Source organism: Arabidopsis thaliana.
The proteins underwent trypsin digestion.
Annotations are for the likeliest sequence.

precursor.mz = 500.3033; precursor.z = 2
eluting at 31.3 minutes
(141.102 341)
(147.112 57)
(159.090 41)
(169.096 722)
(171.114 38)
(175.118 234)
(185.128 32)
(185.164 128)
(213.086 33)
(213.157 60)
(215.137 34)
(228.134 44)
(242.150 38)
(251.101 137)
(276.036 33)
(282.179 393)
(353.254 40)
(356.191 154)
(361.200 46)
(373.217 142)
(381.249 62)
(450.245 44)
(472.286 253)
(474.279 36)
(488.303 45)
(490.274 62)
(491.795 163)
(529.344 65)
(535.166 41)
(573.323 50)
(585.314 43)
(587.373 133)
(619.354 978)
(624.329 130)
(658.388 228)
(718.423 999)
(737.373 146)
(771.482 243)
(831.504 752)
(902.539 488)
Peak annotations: a2 (141.102); b2 (169.096); y1 (175.118); int. AI (185.128); int. IV-CO (185.164); int. IV (213.157); y4-NH3(2+) (228.134); b3 (282.179); a4 (353.254); y3-NH3 (356.191); y3 (373.217); b4 (381.249); y4 (472.286); y5 (619.354); y6 (718.423); y7 (831.504); y8 (902.539)
Likeliest peptide: PAIVFVPTR (confidence 0.99)
Modified residues: none
Error: +0.7 ppm
Backbone bonds with an ion: 7 of 8
Observed mass: 998.592 Da